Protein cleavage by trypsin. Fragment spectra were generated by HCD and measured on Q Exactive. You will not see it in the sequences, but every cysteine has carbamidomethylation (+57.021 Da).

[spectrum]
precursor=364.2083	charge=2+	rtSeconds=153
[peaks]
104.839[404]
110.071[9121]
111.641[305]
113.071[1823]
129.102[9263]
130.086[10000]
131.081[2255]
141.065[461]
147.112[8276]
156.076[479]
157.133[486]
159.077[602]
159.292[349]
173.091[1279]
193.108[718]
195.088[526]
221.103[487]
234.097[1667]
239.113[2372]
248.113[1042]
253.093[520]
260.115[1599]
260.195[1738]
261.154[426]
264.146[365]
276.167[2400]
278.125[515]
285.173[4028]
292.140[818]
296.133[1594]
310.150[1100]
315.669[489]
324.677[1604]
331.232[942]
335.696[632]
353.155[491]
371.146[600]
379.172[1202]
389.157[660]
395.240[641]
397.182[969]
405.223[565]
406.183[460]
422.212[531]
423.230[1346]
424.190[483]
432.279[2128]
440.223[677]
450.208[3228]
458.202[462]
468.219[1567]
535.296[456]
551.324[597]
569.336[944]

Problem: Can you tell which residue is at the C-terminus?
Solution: K = lysine.

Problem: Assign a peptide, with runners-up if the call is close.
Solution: GTHTAIK, 0.99

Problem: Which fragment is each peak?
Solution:
130.086  y1-NH3
129.102  y1-H2O
110.071  immonium H
147.112  y1
285.173  y5²⁺
450.208  b5-H2O
276.167  y5-H2O²⁺
239.113  internal-TH
131.081  a2
432.279  y4
260.195  y2
296.133  b3
468.219  b5
423.230  internal-HTAI
173.091  internal-TA
379.172  b4-H2O
310.150  internal-HTA
397.182  b4
569.336  y5
331.232  y3
292.140  internal-HTA-H2O
440.223  a5
335.696  y6²⁺
159.077  b2
551.324  y5-H2O
278.125  b3-H2O
221.103  internal-TH-H2O
141.065  b2-H2O

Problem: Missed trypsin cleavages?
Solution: No.

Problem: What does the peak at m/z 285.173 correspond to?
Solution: m/z 285.173: y5²⁺, the last 5 residues (HTAIK), charge 2+.

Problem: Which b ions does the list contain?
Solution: b2, b3, b4 and b5.